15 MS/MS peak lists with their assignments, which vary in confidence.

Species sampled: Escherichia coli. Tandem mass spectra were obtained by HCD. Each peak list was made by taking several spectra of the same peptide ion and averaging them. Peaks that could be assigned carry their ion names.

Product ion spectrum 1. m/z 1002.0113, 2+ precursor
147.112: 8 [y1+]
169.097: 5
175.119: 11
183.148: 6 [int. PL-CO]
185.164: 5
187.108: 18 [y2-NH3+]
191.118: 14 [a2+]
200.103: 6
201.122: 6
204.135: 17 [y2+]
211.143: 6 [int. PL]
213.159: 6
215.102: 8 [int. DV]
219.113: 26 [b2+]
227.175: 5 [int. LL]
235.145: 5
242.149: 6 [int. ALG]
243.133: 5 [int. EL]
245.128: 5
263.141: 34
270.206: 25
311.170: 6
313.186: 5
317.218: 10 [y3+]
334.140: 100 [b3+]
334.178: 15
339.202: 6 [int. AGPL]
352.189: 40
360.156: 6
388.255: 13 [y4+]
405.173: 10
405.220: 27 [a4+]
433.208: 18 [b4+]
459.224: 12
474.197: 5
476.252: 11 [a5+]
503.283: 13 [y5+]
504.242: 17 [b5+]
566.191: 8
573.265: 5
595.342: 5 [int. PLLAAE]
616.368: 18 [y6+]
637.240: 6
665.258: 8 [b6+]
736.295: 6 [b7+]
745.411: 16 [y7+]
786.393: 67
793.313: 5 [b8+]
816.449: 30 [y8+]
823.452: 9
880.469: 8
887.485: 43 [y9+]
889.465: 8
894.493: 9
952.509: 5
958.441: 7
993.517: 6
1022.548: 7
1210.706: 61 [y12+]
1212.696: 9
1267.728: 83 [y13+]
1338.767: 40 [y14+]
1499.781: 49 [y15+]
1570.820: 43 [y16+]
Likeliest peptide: FADVAC[Carboxymethyl]AGPLLAAELDALGK
Assignment confidence: 0.99
Protein match: Phosphoglycerate kinase (pgk, P0A799) | Organism: Escherichia coli | Order not shown by the fragments: F1-A2, P9-L11

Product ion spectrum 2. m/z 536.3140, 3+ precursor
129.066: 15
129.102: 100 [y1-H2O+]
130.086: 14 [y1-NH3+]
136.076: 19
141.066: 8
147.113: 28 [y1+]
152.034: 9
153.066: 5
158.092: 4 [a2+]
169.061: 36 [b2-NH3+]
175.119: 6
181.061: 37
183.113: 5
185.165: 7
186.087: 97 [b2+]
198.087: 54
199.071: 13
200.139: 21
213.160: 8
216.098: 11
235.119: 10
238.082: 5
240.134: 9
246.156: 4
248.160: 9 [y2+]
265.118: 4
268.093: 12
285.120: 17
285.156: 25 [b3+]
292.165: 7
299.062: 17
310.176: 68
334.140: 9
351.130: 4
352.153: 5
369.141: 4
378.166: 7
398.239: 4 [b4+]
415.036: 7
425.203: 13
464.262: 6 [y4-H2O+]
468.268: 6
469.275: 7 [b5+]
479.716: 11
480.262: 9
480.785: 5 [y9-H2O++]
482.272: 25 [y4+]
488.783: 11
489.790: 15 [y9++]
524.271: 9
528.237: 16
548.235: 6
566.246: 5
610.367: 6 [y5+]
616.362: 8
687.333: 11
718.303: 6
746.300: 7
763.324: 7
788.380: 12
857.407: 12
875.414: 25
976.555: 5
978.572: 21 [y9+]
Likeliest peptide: GQVLAK[Dioxidation]PGTIKPHTK
Assignment confidence: 0.99
Order not shown by the fragments: G1-Q2, P7-I10, P12-H13

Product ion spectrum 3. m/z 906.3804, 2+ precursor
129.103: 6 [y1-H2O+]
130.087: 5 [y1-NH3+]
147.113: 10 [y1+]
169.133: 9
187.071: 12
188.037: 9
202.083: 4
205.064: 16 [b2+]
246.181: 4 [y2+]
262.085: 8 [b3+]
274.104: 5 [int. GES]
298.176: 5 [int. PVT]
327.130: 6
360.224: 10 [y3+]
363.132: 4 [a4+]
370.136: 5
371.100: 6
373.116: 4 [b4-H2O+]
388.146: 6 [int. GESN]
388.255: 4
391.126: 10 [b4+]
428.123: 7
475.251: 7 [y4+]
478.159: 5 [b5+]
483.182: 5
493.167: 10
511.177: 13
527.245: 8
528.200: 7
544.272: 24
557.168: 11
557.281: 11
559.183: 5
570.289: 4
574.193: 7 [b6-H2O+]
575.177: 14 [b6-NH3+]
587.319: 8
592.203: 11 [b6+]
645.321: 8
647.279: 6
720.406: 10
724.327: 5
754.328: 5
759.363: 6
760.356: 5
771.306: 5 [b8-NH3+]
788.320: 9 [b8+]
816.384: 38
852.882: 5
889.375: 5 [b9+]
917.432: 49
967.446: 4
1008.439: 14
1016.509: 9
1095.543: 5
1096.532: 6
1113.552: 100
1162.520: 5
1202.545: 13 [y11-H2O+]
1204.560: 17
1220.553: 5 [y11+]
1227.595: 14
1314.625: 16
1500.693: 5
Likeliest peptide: G[Oxidation]MGESNPVTG[Oxidation]NTC[Carbamidomethyl]DNVK
Assignment confidence: 0.99
Protein match: Outer membrane protein A (ompA, P0A910) | Organism: Escherichia coli | Order not shown by the fragments: G1-M2, P7-V8, G10-C13

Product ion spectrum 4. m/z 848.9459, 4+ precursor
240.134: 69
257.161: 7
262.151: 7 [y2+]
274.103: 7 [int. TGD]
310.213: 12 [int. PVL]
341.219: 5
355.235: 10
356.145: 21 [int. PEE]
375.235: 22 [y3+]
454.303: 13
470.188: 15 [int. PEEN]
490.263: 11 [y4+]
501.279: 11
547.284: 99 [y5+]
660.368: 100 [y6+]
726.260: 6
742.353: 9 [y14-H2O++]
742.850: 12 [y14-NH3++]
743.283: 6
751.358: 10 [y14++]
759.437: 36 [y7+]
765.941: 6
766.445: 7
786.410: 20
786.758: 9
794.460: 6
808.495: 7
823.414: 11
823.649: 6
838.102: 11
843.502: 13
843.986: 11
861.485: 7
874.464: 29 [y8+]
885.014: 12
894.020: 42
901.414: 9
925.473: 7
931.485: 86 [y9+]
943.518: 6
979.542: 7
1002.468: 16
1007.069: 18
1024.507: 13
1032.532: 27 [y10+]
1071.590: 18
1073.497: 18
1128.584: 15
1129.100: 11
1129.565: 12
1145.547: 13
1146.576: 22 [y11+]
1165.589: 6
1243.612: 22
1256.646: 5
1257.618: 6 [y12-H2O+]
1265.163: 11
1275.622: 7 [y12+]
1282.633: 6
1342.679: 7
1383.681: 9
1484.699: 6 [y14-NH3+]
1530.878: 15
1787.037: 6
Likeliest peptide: AKPVLLEPIMKVEVET[GG]PEENTGDVIGDLSR
Assignment confidence: 0.90
Protein match: Elongation factor G (fusA, P0A6M8) | Organism: Escherichia coli | Order not shown by the fragments: A1-T16, P17-E18, S29-R30

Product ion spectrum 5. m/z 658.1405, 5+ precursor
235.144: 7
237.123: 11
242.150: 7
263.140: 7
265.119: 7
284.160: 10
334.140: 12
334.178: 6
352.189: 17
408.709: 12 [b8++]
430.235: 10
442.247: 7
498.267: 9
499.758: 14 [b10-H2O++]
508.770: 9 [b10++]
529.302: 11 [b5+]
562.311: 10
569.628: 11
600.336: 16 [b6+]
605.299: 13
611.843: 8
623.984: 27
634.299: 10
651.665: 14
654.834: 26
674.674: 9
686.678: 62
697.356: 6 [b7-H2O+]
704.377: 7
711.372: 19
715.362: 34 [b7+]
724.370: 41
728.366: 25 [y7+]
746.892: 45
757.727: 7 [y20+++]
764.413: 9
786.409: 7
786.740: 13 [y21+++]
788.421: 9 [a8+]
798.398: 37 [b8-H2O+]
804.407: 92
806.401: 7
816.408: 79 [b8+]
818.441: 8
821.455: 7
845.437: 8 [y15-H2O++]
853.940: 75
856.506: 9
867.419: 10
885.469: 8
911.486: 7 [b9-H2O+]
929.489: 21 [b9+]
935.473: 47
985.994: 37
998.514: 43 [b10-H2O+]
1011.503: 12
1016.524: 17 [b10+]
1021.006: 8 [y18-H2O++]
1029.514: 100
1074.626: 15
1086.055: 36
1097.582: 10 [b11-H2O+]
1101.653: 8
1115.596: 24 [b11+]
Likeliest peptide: KGETLADTISVISTYVDAIVM[Oxidation]RH[Acetyl]PQEGAAR
Assignment confidence: 0.90
Protein match: Aspartate carbamoyltransferase catalytic subunit (pyrB, P0A786) | Organism: Escherichia coli | Order not shown by the fragments: K1-L5, I12-H23, P24-R30

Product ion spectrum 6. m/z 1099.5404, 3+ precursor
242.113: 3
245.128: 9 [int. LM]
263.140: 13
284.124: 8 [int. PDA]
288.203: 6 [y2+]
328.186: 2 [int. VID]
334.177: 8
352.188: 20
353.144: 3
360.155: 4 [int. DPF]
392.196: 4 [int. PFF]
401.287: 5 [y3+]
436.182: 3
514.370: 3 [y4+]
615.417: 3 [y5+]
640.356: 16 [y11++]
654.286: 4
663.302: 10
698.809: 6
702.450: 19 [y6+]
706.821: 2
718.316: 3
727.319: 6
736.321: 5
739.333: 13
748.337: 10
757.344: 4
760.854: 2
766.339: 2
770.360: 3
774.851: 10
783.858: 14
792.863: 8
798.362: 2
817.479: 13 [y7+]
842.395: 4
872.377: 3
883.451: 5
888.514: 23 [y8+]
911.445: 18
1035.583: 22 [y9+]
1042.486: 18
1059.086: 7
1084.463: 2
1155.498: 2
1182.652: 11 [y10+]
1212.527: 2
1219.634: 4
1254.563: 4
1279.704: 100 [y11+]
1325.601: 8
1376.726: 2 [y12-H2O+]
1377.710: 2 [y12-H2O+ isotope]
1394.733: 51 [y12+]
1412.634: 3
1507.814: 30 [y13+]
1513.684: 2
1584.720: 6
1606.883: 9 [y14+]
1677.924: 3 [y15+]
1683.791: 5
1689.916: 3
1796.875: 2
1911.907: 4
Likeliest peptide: GINES[Acetyl]DM[Oxidation]VLMPDASTAVIDPFFADSTLIIR
Assignment confidence: 0.70
Alternative assignments: GINES[Acetyl]DMVLM[Oxidation]PDASTAVIDPFFADSTLIIR (0.25)
Same sequence; the site is what is uncertain.
Protein match: Glutamine synthetase (glnA, P0A9C5) | Organism: Escherichia coli

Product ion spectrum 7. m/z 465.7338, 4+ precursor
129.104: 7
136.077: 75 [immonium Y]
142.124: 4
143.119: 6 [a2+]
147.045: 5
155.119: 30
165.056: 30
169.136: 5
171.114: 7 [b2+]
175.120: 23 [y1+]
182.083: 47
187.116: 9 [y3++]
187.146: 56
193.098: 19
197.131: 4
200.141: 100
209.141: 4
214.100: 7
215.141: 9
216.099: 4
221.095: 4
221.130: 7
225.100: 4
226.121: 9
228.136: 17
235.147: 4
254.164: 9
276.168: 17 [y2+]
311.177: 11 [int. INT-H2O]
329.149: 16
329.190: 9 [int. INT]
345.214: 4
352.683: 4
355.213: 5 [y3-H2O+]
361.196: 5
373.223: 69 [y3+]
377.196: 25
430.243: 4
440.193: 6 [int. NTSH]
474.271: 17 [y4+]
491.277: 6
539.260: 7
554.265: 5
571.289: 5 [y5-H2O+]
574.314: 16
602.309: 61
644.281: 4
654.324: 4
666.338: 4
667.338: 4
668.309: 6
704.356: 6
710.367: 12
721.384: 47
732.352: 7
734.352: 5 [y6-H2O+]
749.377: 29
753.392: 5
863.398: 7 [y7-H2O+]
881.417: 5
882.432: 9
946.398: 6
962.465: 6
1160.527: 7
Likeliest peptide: GIT[Propionyl]INTSHVEYDTPTR
Assignment confidence: 0.90
Order not shown by the fragments: G1-I2, T3-D12

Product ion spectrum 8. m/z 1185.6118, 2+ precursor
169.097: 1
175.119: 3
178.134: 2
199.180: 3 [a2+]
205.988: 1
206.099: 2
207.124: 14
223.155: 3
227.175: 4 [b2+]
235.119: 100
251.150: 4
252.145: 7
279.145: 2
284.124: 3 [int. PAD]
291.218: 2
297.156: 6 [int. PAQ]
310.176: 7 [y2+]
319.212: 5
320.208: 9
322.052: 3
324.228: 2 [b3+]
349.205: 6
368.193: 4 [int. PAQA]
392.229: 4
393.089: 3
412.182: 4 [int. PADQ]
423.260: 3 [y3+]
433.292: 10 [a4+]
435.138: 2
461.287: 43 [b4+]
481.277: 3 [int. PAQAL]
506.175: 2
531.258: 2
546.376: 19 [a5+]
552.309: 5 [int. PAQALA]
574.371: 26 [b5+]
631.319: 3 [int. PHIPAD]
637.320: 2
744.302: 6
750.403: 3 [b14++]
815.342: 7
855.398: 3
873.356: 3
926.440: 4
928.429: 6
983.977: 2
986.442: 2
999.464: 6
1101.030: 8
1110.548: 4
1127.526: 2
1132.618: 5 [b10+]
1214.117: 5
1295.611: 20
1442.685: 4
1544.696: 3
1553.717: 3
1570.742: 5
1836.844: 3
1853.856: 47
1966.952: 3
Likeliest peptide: LLPHIPADQFPAQALAC[Dioxidation]ELYK
Assignment confidence: 0.90
Protein match: Tryptophanase (tnaA, P0A853) | Organism: Escherichia coli | Order not shown by the fragments: P6-F10, P11-A14, L15-E18, Y20-K21

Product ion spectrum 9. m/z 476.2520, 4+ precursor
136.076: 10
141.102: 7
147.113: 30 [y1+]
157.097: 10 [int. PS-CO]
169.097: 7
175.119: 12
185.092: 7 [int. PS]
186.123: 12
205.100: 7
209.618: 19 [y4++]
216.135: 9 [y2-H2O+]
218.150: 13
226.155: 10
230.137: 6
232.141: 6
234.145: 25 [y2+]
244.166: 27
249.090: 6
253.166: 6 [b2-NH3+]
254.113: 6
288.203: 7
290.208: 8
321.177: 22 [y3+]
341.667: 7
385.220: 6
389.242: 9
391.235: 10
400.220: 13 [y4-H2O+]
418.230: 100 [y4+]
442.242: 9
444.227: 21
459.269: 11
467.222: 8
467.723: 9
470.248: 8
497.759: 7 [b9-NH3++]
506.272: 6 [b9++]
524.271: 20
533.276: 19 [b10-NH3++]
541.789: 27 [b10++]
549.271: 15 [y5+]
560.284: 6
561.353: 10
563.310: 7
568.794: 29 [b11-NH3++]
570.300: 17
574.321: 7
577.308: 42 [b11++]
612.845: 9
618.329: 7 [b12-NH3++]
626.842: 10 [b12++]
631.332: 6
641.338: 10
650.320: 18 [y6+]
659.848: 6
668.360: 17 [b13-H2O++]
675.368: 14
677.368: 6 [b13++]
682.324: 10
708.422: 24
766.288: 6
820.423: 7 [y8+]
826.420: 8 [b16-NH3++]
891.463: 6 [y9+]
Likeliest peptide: IRNGQAANK[Carboxymethyl]AAVTMPSSK
Assignment confidence: 0.99
Protein match: Small ribosomal subunit protein uS8 (rpsH, P0A7W7) | Organism: Escherichia coli | Order not shown by the fragments: I1-K9

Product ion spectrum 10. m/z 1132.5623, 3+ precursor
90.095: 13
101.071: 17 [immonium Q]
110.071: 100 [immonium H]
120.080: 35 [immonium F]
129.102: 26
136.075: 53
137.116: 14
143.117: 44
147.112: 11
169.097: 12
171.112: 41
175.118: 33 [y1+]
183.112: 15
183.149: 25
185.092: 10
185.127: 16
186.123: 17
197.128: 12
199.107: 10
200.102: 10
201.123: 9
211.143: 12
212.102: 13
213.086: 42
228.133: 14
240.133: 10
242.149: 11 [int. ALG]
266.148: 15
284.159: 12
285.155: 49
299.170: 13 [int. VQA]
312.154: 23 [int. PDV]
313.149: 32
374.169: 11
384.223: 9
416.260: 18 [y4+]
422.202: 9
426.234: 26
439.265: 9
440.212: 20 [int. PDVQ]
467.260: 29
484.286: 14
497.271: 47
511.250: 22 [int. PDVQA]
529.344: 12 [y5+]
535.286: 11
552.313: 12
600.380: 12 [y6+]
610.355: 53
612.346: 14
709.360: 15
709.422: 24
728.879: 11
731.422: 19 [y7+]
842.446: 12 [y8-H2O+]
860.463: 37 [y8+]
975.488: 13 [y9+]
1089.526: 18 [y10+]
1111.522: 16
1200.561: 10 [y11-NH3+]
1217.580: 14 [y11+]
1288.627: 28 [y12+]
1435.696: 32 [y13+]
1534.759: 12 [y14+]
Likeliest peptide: [Succinyl]-LNVM[Oxidation]QNLLTAHPDVQAVFAQNDEMALGALR
Assignment confidence: 0.85
Protein match: Ribose import binding protein RbsB (rbsB, P02925) | Organism: Escherichia coli | Order not shown by the fragments: L1-A16, G27-L29

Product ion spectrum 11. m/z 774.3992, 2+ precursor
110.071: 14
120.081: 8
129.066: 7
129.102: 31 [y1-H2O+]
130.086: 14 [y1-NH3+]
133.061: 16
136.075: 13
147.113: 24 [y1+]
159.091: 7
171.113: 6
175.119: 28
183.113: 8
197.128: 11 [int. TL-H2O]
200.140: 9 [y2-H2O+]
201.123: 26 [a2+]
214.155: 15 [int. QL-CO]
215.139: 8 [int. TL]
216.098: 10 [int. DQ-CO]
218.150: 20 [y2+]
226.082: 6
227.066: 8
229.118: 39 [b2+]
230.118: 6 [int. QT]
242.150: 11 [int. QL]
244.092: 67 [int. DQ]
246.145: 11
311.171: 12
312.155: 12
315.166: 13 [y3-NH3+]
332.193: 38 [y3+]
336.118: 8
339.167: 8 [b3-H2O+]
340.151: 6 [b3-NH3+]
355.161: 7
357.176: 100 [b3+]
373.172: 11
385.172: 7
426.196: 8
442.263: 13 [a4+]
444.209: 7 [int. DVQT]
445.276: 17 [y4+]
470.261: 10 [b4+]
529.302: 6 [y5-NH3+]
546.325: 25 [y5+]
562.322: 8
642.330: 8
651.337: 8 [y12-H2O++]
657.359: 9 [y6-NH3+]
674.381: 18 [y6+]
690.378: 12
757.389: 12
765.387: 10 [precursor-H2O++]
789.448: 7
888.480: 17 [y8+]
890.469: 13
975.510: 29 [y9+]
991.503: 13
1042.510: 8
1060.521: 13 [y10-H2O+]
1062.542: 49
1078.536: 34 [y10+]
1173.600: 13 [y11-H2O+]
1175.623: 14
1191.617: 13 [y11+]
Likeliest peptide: IDQLS[Oxidation]SDVQTLNAK
Assignment confidence: 0.99
Protein match: Major outer membrane lipoprotein Lpp (lpp, P69776) | Organism: Escherichia coli | Order not shown by the fragments: I1-D2, D7-V8

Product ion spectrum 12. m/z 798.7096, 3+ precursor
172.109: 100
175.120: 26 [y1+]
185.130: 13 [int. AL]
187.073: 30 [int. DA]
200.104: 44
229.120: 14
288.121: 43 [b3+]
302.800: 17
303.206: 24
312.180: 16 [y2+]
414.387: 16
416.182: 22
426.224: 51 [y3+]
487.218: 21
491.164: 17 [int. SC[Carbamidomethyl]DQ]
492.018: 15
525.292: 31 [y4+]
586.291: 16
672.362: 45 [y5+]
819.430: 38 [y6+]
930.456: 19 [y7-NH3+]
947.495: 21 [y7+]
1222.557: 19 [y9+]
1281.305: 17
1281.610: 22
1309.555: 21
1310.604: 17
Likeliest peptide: [Carboxymethyl]-AASEAVKDAALSC[Carbamidomethyl]DQFFVNHR
Assignment confidence: 0.99
Protein match: Small ribosomal subunit protein uS2 (rpsB, P0A7V0) | Organism: Escherichia coli | Order not shown by the fragments: A1-S3, E4-S12, C13-D14

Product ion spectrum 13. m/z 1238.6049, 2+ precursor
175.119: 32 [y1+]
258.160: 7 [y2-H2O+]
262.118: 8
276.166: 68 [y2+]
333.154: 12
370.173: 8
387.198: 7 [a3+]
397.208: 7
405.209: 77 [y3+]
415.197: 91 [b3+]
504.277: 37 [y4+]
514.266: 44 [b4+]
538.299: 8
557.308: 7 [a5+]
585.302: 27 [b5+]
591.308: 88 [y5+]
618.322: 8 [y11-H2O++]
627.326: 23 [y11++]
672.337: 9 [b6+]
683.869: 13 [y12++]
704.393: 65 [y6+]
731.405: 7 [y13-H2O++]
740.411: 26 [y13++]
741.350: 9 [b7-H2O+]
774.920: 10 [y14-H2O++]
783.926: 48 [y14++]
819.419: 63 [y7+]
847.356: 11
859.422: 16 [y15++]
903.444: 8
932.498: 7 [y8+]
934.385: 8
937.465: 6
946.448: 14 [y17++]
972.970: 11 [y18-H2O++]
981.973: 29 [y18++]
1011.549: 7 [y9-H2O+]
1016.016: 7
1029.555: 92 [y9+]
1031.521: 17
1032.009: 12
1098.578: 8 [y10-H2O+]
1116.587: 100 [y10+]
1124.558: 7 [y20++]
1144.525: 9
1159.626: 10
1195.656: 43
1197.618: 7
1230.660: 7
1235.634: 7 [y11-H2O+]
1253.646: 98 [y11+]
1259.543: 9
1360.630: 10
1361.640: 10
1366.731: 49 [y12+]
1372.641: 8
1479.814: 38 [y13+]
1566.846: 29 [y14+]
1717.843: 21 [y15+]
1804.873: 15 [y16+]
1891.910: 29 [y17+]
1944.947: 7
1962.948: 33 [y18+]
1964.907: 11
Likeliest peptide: DLWVASSC[Trioxidation]SLLHSPIDLSVETR
Assignment confidence: 0.99
Protein match: 5-methyltetrahydropteroyltriglutamate--homocysteine methyltransferase (metE, P25665) | Organism: Escherichia coli | Order not shown by the fragments: D1-L2

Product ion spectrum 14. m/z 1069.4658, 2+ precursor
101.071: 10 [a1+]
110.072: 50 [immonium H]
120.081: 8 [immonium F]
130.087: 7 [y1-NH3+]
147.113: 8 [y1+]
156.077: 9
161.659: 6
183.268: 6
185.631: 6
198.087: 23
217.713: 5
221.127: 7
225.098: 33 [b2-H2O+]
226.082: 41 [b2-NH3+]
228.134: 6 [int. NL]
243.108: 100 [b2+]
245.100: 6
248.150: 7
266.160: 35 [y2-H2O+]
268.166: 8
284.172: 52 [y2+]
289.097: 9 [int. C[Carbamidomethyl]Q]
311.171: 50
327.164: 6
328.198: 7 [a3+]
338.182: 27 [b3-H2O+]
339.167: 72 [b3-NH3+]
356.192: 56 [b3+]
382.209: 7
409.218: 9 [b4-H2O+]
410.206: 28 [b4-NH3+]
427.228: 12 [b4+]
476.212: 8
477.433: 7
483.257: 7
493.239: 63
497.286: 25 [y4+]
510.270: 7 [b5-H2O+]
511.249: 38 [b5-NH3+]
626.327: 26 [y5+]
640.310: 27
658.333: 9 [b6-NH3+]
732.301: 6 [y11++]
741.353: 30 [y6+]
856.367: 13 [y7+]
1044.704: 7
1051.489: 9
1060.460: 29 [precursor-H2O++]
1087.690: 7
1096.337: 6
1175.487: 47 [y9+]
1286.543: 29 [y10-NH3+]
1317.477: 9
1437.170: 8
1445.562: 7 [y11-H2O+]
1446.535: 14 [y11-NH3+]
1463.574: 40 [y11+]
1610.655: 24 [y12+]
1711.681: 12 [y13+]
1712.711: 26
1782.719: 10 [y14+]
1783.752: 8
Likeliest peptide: QNLATFC[Carbamidomethyl]QTW[Dioxidation]DDENVHK
Assignment confidence: 0.99
Order not shown by the fragments: Q1-N2, C7-Q8, T9-W10, N14-V15

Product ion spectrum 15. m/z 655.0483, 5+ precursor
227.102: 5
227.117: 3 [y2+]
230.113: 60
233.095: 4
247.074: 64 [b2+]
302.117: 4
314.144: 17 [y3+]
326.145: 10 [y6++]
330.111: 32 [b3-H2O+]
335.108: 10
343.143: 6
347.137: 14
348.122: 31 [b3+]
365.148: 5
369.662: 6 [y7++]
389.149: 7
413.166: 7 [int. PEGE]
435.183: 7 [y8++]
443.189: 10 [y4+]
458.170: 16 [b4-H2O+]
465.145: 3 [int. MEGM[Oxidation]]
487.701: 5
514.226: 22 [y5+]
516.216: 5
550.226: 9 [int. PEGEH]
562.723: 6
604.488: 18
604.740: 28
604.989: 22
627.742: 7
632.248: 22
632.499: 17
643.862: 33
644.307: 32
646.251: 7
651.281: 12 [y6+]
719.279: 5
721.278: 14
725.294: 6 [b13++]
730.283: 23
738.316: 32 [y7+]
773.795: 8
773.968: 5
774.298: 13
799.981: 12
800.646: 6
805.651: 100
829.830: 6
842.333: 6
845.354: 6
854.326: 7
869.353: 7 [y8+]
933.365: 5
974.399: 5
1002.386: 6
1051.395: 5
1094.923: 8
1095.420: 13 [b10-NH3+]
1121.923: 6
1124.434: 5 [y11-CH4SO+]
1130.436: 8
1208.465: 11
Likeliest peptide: DMTQPEGEHSAHEGMEGMEGM[Oxidation]DMSHAESAH
Assignment confidence: 0.35
Alternative assignments: DMTQPEGEHSAHEGMEGM[Oxidation]EGMDMSHAESAH (0.30); DMTQPEGEHSAHEGM[Oxidation]EGMEGMDMSHAESAH (0.25)
Same sequence; the site is what is uncertain.